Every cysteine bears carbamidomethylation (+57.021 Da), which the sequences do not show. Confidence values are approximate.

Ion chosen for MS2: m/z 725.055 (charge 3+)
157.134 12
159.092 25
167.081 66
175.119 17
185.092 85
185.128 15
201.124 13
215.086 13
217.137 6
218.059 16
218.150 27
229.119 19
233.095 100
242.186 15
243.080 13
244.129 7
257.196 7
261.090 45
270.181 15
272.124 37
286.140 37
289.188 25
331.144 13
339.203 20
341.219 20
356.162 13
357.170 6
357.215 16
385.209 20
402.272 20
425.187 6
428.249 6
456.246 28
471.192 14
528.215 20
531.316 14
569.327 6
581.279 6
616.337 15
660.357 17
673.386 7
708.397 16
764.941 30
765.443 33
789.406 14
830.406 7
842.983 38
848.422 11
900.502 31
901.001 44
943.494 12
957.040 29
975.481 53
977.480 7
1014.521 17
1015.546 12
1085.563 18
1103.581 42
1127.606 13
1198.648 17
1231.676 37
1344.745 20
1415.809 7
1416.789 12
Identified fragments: 218.150 = y2, 289.188 = y3, 402.272 = y4, 531.316 = y5, 660.357 = y6, 789.406 = y7, 975.481 = y8, 1103.581 = y9, 1231.676 = y10, 616.337 = y10^2, 1344.745 = y11, 1415.809 = y12, 708.397 = y12^2, 764.941 = y13^2, 842.983 = y15^2, 900.502 = y16^2, 957.040 = y17^2, 261.090 = b2, 201.124 = y2-17, 1085.563 = y9-18, 243.080 = b2-18, 356.162 = b3-18, 471.192 = b4-18, 528.215 = b5-18, 233.095 = a2, 157.134 = int LA-28, 185.128 = int LA, 229.119 = int LD, 242.186 = int IK, 257.196 = int KK, 270.181 = int GVL, 272.124 = int DGV, 286.140 = int LDG, 341.219 = int GVLA, 385.209 = int LDGV, 159.092 = immonium W, 765.443 = y13^2 isotope, 901.001 = y16^2 isotope
Top candidate: EMLDGVLAIKKWEEELAAK (confidence 99%)
Formula: C98H161N23O30S; Share of listed intensity explained: 69%; Bonds covered: 15 of 18; Measured neutral mass: 2172.143 Da

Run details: Species sampled: Dreissena polymorpha. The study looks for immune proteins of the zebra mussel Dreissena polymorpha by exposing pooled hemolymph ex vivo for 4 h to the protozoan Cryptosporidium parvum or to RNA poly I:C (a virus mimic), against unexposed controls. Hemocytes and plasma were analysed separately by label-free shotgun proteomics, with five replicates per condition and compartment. Peptides were produced with trypsin as the protease. Spectra were acquired on Q Exactive HF.